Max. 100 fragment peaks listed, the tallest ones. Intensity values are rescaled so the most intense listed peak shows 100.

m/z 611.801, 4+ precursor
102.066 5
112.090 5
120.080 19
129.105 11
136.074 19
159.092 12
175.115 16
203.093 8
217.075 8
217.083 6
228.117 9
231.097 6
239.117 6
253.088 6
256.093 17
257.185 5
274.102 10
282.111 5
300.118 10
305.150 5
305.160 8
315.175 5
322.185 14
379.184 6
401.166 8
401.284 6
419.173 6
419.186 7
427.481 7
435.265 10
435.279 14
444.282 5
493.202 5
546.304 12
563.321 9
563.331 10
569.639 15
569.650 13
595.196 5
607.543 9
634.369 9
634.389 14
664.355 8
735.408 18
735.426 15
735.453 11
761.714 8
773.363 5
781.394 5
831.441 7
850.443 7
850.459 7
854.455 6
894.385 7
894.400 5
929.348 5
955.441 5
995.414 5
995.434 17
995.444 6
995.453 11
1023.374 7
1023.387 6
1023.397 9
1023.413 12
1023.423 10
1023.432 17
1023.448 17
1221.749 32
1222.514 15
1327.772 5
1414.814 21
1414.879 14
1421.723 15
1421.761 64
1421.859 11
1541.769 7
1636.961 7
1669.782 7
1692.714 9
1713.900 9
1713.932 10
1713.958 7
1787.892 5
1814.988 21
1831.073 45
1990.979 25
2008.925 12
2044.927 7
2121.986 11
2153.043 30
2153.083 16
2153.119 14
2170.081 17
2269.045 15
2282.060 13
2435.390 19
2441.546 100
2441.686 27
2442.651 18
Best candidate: GSEYWDRETRSARDTAQIFR
How sure: very strong, 99%
Modifications: none | Elemental formula: C104H158N34O35 | Monoisotopic mass: 2443.1629 Da | Share of listed intensity explained: 29% | Protein: HLA class I histocompatibility antigen, alpha chain E (HLA-E, P13747) | Residues: 77-96 | Taxon: Homo sapiens | Measured neutral mass: 2443.175 Da | Residues whose order the peaks leave open: G1-E3, Y4-D6, T9-R13
Peaks accounted for: 120.08 immonium F, 136.07 immonium Y, 159.09 immonium W, 175.12 y1, 256.09 b3-18, 274.10 b3, 305.16 y2-17, 315.18 RSA internal, 322.19 y2, 435.27 y3, 546.30 y4-17, 563.33 y4, 569.64 y14^3+, 607.54 precursor-17^4+, 634.37 y5, 735.41 y6, 850.44 y7, 894.39 b7, 995.41 a8, 1023.41 b8, 1421.76 y12, 1692.71 b14-17, 1990.98 y16-17, 2153.08 y17-18, 2282.06 y18-18

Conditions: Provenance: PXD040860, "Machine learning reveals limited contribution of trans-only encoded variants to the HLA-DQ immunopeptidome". Origin (species): Homo sapiens. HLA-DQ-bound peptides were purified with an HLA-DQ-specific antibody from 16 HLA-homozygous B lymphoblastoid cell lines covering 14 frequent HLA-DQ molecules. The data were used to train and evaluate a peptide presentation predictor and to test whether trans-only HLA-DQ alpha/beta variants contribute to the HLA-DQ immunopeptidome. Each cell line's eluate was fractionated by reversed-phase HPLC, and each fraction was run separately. Prep note: protease digestion skipped. The instrument was TripleTOF 5600.